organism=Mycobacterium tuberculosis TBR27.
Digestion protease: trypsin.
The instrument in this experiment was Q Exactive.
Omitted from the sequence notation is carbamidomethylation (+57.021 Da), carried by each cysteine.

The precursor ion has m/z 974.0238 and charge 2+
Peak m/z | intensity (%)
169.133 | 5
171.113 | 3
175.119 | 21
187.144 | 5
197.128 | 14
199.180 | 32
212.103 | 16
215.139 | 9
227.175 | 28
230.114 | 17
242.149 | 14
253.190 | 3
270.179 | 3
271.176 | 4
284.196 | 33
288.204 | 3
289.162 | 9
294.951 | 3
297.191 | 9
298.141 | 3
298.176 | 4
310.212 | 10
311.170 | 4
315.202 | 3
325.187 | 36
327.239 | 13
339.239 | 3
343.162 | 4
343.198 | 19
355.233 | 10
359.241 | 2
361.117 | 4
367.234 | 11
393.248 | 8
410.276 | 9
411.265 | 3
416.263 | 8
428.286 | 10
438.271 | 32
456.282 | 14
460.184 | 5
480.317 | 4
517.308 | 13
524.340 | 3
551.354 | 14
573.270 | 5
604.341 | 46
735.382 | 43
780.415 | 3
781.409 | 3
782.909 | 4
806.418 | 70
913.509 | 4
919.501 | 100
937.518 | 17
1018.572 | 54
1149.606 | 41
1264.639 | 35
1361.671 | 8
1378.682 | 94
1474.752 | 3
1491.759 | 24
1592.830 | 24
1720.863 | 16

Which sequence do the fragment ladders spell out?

Since the precursor at m/z 974.0238 has charge 2+, its neutral mass is 1946.033 Da.

The y series is read from the C-terminus and starts from water plus a proton (19.018):
y1 175.119: +156.101 = R
y2 288.204: +113.085 = L/I
y3 359.241: +71.037 = A
y4 416.263: +57.022 = G
y5 517.308: +101.045 = T
y6 604.341: +87.033 = S
y7 735.382: +131.041 = M
y8 806.418: +71.036 = A
y9 919.501: +113.083 = L/I
y10 1018.572: +99.071 = V
y11 1149.606: +131.034 = M
y12 1264.639: +115.033 = D
y13 1378.682: +114.043 = N
y14 1491.759: +113.077 = L/I
y? 1720.863: +229.104 = possibly Q + T
What is left from the last y ion to MH+: 226.18 = perhaps L/I + L/I

Reading from the N-terminal end, the b series starts at a proton (1.007):
b2 227.175: +226.168 = perhaps L/I + L/I
b3 284.196: +57.021 = G
b4 355.233: +71.037 = A
b5 456.282: +101.049 = T

Combined: <gap 226.168>GATLNDMVLAMSTGALR. These steps give only the mass of each gap. Any L could be I.

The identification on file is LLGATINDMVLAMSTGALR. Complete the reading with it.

226.168 = LL (calculated 226.168)
Peptide mass: 1946.033 Da (calculated).

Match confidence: 0.99
Fragment annotation: 171.113: int LG, 175.119: y1, 187.144: int TI-28, 197.128: int TI-18, 199.180: a2, 212.103: int GAT-18, 215.139: int TI, 227.175: b2, 230.114: int GAT, 242.149: int LGA, 271.176: y2-17, 284.196: b3, 288.204: y2, 327.239: a4, 343.162: int IND, 343.198: int LGAT, 355.233: b4, 359.241: y3, 361.117: int NDM, 416.263: y4, 428.286: a5, 438.271: b5-18, 456.282: b5, 460.184: int NDMV, 517.308: y5, 551.354: b6-18, 604.341: y6, 735.382: y7, 781.409: b8-17, 806.418: y8, 919.501: y9, 1018.572: y10, 1149.606: y11, 1264.639: y12, 1378.682: y13, 1491.759: y14, 1720.863: y17